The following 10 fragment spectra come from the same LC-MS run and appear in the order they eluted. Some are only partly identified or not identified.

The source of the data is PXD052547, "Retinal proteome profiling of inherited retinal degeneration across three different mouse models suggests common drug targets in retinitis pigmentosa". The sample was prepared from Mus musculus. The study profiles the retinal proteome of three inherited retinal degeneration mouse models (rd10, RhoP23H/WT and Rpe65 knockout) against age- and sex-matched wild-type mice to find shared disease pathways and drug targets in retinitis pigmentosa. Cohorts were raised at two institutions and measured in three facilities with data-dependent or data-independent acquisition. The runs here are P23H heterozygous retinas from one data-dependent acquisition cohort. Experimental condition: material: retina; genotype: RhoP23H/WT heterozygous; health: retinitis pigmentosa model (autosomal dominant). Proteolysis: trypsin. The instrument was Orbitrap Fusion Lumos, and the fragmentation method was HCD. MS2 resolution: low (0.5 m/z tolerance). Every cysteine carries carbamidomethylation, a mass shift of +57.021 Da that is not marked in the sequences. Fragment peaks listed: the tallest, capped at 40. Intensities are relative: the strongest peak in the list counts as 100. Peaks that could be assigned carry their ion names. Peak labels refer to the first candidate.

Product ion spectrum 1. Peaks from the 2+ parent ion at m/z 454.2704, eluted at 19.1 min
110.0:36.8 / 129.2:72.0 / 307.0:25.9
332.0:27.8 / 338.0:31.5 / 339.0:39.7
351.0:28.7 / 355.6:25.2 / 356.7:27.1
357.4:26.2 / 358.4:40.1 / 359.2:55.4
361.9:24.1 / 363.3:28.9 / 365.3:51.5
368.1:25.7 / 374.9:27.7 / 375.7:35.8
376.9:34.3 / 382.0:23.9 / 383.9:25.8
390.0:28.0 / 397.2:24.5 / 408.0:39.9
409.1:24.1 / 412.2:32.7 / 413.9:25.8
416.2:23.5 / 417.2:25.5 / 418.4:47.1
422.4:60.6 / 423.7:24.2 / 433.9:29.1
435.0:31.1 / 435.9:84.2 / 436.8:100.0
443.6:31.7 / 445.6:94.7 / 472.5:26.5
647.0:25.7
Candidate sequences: none found

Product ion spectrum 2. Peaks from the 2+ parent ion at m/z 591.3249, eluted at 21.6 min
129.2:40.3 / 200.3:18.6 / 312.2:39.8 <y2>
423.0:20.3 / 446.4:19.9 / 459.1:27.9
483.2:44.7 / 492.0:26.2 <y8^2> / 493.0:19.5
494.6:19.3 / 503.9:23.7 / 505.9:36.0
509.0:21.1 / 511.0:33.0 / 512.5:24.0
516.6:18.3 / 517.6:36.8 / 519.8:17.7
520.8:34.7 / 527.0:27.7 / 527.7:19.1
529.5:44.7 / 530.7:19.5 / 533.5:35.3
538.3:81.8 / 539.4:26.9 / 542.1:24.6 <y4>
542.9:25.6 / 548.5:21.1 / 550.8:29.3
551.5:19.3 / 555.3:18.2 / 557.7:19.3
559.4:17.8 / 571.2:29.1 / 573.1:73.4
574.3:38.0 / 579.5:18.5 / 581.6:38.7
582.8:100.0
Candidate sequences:
- KAQQAITEHR: 60%
- another sequence or form: 40%

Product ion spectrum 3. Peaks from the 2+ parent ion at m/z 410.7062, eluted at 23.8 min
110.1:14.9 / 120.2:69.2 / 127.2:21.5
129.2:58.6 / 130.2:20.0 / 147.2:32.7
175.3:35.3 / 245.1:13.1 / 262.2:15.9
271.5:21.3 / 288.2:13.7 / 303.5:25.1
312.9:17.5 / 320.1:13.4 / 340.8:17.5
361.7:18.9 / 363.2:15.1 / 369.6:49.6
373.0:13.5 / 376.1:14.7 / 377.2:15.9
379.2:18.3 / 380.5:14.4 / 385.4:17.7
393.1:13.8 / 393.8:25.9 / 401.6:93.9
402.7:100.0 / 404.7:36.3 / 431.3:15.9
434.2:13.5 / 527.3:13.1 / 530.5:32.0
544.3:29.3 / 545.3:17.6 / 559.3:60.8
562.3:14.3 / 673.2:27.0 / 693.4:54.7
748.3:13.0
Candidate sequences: unassigned

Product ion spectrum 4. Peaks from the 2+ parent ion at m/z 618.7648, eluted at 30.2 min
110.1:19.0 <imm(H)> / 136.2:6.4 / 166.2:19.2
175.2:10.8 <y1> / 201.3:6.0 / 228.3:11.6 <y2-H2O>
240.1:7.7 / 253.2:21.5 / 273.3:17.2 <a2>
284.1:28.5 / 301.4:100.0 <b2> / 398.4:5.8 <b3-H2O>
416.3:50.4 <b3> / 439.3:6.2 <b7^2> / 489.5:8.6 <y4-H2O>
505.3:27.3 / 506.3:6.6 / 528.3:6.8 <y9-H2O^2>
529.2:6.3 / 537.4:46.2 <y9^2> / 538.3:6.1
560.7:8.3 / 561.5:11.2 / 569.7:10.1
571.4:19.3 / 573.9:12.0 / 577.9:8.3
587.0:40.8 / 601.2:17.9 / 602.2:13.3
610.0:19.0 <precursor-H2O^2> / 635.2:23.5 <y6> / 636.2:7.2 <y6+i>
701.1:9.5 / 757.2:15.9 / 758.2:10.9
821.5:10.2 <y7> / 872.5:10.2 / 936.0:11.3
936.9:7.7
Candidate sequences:
- YHDWGAM[Oxidation]NAR: 99%
Calculated mass: 1235.5142 Da | Error: +0.7 ppm

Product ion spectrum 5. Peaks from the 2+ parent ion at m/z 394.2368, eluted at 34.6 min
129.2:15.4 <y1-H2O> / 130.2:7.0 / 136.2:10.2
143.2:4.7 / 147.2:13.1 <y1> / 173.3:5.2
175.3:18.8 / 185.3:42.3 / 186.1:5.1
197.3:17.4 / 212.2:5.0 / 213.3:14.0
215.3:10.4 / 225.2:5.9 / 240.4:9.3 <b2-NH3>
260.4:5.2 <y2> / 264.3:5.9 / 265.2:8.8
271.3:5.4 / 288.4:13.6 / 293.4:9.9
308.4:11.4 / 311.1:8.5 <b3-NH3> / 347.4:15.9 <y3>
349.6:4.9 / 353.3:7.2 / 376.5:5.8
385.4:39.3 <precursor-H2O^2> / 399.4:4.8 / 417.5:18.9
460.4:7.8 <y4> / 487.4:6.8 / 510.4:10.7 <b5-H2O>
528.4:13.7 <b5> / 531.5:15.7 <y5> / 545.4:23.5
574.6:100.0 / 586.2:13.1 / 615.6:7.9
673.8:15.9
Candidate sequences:
- QQALSLK: 90%
Calculated mass: 786.4600 Da | Error: -1.1 ppm

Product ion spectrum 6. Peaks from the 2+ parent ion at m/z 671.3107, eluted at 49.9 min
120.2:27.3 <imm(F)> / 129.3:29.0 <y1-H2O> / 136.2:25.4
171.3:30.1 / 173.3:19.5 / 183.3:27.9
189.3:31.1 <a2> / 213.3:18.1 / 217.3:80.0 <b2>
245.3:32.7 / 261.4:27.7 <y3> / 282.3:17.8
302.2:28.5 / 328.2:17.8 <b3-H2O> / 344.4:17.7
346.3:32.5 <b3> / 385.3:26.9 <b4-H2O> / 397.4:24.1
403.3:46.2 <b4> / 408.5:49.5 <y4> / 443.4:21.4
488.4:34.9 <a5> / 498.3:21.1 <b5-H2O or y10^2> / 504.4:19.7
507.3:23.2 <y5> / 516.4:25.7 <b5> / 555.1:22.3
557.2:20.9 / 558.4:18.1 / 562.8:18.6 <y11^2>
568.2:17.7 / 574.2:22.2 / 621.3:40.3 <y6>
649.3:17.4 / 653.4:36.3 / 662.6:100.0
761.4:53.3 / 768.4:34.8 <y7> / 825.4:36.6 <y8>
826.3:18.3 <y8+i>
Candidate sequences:
- TDEGLGFNVM[Oxidation]GGK at M+1: 90%
Calculated mass: 1339.6078 Da

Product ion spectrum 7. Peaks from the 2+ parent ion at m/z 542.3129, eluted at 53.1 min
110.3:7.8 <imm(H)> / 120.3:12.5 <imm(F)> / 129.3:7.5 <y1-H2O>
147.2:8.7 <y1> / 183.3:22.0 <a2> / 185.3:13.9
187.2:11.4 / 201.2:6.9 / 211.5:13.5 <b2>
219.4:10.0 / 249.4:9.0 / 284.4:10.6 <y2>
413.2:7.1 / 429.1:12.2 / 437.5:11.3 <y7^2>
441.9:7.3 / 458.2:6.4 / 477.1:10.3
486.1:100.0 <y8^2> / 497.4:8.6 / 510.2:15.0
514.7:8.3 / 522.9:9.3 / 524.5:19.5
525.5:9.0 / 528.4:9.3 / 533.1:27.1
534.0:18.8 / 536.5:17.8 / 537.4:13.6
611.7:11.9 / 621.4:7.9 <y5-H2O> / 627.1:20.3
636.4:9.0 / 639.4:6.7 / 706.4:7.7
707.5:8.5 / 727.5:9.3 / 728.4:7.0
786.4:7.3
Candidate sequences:
- LPSFELLHK: 95%
Calculated mass: 1082.6124 Da | Error: -1.1 ppm

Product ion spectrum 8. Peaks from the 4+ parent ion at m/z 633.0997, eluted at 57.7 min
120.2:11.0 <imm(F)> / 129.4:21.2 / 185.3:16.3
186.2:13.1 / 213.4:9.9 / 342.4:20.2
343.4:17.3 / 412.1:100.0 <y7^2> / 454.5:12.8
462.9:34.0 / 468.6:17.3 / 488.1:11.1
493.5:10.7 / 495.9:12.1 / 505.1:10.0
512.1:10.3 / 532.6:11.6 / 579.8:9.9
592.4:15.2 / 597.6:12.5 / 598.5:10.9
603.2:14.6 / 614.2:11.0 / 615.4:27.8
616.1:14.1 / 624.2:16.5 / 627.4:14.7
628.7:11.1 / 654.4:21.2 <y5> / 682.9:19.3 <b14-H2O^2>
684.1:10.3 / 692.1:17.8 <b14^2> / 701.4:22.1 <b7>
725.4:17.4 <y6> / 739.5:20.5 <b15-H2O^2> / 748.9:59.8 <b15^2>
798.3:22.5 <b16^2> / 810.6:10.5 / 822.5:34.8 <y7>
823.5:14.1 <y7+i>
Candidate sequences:
- STKPSLSPGKPQSSLVIPASLFCK: 90%
Calculated mass: 2528.3672 Da | Error: +1.0 ppm

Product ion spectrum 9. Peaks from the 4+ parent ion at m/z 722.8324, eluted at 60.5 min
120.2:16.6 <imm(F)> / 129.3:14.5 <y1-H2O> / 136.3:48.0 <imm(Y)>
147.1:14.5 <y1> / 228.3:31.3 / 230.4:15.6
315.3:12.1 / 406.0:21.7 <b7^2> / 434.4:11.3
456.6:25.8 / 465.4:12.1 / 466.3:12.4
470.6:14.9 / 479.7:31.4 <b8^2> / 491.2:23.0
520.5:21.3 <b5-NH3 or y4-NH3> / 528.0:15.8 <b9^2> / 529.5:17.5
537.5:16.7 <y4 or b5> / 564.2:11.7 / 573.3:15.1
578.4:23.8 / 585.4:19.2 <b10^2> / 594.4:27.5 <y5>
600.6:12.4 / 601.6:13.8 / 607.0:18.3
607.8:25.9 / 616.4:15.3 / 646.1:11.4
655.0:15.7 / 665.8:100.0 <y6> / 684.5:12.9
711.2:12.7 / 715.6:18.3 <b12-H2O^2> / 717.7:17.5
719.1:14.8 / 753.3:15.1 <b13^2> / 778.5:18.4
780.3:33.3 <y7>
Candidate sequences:
- KAHLSICFPDYDGPNTYEDAGNYIK: 90%
Calculated mass: 2887.3123 Da | Error: -4.1 ppm

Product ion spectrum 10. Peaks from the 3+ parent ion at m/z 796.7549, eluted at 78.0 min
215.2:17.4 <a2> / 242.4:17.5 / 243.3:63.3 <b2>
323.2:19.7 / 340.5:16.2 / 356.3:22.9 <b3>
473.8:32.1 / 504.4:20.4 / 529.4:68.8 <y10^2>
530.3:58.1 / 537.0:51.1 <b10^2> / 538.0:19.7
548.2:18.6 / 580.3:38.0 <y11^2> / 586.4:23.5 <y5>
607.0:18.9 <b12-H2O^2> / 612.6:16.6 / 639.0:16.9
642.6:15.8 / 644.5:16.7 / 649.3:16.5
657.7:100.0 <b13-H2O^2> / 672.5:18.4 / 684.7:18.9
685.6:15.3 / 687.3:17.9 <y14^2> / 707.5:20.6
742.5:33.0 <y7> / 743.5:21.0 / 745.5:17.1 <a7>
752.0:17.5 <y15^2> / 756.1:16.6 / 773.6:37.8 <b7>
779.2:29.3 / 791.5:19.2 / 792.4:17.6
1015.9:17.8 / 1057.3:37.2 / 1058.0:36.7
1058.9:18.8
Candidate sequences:
- IELCSGLLEGGTTPSMGVLQVVK: 90%
Calculated mass: 2387.2440 Da | Error: -0.5 ppm